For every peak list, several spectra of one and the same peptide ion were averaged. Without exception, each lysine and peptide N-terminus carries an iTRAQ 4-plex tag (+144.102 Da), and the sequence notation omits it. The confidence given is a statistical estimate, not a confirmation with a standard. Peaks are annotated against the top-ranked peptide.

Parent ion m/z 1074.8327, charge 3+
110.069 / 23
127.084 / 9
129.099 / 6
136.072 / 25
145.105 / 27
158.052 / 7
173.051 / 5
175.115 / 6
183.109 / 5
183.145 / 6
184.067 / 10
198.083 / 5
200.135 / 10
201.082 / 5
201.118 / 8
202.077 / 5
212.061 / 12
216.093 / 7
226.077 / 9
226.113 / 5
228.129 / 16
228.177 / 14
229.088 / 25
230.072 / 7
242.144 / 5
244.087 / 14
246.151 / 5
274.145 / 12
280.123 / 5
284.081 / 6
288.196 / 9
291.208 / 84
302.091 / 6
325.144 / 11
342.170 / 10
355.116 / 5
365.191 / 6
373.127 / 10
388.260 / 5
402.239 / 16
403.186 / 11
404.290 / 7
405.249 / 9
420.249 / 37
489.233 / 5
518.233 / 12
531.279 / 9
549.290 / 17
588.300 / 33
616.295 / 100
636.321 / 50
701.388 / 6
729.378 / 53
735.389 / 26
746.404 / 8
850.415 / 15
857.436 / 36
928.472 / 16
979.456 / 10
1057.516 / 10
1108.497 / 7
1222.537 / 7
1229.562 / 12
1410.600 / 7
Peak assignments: y1 +K (291.208) | y2 +E (420.249) | y3 +E (549.290) | y4 +S (636.321) | y5 +V (735.389) | y6 +D (850.415) | y7 +E (979.456) | y8 +E (1108.497) | y9 +N (1222.537) | y11 +GM (1410.600) | b1 +E (274.145) | b2 +E (403.186) | b4 +NV (616.295) | b5 +L (729.378) | b6 +Q (857.436) | b7 +A (928.472) | b8 +E (1057.516) | b10 +GD (1229.562) | y2-H2O (402.239) | y3-H2O (531.279) | a1 (246.151) | a3 (489.233) | a4 (588.300) | a5 (701.388) | internal-GD (173.051) | internal-IN-CO (200.135) | internal-AE (201.082) | internal-EN-CO (216.093) | internal-EN-H2O (226.077) | internal-IN (228.129) | internal-NN (229.088) | internal-LQ (242.144) | internal-EN (244.087) | internal-EGD-H2O (284.081) | internal-EGD (302.091) | internal-INN (342.170) | internal-NEE-H2O (355.116) | internal-NEE (373.127) | tag ion (145.105)
Candidate sequences:
1) EENVLQAEGDINNLEGMNEEDVSEEK 0.99
Mods: only the fixed ones
Chemical formula: C126[13C]6H212N34[15N]2O55S
Calculated mass: 3221.4761 Da
Backbone bonds with an ion: 18 of 25
Residues whose order the peaks leave open: N3-V4, G9-D10, I11-E15, G16-M17

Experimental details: The material is from Plasmodium falciparum. The peptide ions were fragmented by HCD.